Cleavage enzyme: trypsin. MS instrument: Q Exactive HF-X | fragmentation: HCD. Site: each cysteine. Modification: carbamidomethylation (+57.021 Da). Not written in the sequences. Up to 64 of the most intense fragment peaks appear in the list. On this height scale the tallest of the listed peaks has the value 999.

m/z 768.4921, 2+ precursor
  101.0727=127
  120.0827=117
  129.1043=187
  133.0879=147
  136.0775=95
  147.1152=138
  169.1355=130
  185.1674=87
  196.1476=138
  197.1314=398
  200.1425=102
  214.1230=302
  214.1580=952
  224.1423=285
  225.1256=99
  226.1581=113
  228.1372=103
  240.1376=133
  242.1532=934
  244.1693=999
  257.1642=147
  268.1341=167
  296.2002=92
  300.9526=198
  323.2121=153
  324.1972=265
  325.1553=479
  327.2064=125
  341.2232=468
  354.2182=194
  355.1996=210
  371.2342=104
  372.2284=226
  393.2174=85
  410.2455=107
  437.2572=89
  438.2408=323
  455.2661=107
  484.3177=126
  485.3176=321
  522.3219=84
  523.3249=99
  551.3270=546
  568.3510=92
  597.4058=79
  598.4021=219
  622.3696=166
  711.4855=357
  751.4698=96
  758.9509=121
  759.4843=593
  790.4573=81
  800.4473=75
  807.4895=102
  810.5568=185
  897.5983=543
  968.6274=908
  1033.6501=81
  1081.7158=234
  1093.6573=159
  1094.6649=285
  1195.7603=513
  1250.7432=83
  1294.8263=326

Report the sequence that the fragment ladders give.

The precursor at m/z 768.4921, charge 2+, has a neutral mass of 1534.970 Da.

y ladder, starting at 19.018 for water plus a proton, read from the C-terminus:
y1 147.1152: +128.0974 = K
y2 244.1693: +97.0541 = P
y3 372.2284: +128.0591 = Q
y4 485.3176: +113.0892 = L/I
y5 598.4021: +113.0845 = L/I
y6 711.4855: +113.0834 = L/I
y7 810.5568: +99.0713 = V
y8 897.5983: +87.0415 = S
y9 968.6274: +71.0291 = A
y10 1081.7158: +113.0884 = L/I
y11 1195.7603: +114.0445 = N
y12 1294.8263: +99.0660 = V
Spacing between the final y ion and MH+: 241.15 = a gap that fits L/I + Q (order open)

b series read N-terminus first; origin at a proton (1.007):
b2 242.1532: +241.1459 = a gap that fits L/I + Q (order open)
b3 341.2232: +99.0700 = V
b4 455.2661: +114.0429 = N
b5 568.3510: +113.0849 = L/I

Combined: [241.1459 Da]VNLASVLLLQPK. These steps give only the mass of each gap. Leu and Ile weigh the same, so both are written L.

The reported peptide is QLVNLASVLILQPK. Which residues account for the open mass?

QL weighs 241.143, for the gap of 241.1459.
The peptide's calculated mass is 1534.945 Da.

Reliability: confident
Annotated peaks: 101.0727 is a1, 129.1043 is y1-H2O, 147.1152 is y1, 200.1425 is int(NL-CO), 214.1230 is int(VN), 214.1580 is a2, 224.1423 is b2-H2O, 225.1256 is b2-NH3, 226.1581 is y2-H2O, 228.1372 is int(NL), 242.1532 is b2, 244.1693 is y2, 323.2121 is b3-H2O, 324.1972 is b3-NH3, 327.2064 is int(LVN), 341.2232 is b3, 354.2182 is y3-H2O, 355.1996 is y3-NH3, 371.2342 is int(LASV), 372.2284 is y3, 437.2572 is b4-H2O, 438.2408 is b4-NH3, 455.2661 is b4, 485.3176 is y4, 551.3270 is b5-NH3, 568.3510 is b5, 598.4021 is y5, 622.3696 is b6-NH3, 711.4855 is y6, 759.4843 is p-H2O++, 807.4895 is b8-H2O, 810.5568 is y7, 897.5983 is y8, 968.6274 is y9, 1033.6501 is b10-H2O, 1081.7158 is y10, 1195.7603 is y11, 1294.8263 is y12